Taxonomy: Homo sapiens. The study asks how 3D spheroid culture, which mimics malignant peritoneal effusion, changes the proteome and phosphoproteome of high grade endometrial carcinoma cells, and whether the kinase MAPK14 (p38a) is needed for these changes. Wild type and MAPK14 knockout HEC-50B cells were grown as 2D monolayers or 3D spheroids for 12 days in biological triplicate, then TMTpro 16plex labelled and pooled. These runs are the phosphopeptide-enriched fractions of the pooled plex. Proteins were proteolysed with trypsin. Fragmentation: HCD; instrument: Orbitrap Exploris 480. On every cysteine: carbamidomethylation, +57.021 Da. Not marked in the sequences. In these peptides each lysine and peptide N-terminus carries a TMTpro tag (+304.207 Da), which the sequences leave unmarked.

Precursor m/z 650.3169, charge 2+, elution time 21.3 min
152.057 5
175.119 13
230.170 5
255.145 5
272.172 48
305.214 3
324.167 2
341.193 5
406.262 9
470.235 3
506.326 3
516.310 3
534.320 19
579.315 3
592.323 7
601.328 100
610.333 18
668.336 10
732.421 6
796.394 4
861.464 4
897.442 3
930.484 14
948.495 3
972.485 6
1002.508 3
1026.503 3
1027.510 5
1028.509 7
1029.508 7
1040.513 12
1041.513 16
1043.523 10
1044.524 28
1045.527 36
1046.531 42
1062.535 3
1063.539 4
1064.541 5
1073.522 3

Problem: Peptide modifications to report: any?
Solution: Yes, record phosphorylation on S6.

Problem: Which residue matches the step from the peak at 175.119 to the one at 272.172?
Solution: The residue matching the gap of 97.053 is proline (P), residue mass 97.053.

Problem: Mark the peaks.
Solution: 175.12 [y1 +R], 272.17 [y2 +P], 406.26 [b1 +T], 534.32 [b2 +Q], 732.42 [b4 +PT], 861.46 [b5 +E], 255.15 [y2-17], 341.19 [y3-98], 470.24 [y4-98], 668.34 [y6-98], 796.39 [y7-98], 516.31 [b2-18], 930.48 [b6-98], 506.33 [a2], 601.33 [p-98(2+)], 305.21 [tag ion]

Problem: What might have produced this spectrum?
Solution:
  TQPTES[+79.9663]PR: firm

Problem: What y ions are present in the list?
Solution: y1 and y2.

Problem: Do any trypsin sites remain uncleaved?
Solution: The peptide contains none.

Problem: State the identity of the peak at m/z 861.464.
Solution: For m/z 861.464, the assignment is b5: the first 5 residues (TQPTE), charge 1+.